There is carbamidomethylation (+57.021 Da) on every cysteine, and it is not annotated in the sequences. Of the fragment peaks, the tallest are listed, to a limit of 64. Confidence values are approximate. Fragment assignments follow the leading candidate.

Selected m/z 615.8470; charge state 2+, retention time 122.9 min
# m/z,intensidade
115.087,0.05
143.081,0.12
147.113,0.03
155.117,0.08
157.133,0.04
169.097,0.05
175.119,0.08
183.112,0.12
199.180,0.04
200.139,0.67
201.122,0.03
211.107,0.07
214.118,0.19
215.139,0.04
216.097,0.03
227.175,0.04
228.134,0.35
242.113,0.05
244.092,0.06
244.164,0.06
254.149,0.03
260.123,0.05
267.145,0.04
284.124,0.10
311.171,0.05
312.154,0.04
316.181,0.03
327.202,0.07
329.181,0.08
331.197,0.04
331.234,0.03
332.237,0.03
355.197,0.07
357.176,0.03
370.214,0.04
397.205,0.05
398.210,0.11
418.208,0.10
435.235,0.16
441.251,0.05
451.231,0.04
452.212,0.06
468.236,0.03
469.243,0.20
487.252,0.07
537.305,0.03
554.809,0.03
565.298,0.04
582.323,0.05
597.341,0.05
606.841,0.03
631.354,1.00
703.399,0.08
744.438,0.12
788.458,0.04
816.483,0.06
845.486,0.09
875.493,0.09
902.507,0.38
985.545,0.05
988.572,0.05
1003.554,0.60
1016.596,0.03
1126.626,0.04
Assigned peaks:
y1 +R: 175.119
y3 +PY: 435.235
y5 +PV: 631.354
y5 2+: 316.181
y6 +I: 744.438
y7 +T: 845.486
y8 +G: 902.507
y9 +T: 1003.554
b2 +NL: 228.134
b3 +T: 329.181
b5 +GT: 487.252
y3-NH3: 418.208
y9-H2O: 985.545
b2-NH3: 211.107
b3-H2O: 311.171
b3-NH3: 312.154
b5-H2O: 469.243
b6-H2O: 582.323
b9-H2O: 875.493
a2: 200.139
prec-H2O 2+: 606.841
LT internal: 215.139
TGT-H2O internal: 242.113
TGT internal: 260.123
Peptide: NLTGTIPVPYR (high)
Modifications: none
Chemical formula: C56H91N15O16
Theoretical neutral mass: 1229.6768 Da
Precursor error: +2.1 ppm
From protein: Tumor susceptibility gene 101 protein (TSG101, Q99816)
Organism: Homo sapiens
Precursor neutral mass: 1229.679 Da

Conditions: The sample material stems from Homo sapiens. Fragmentation type: HCD.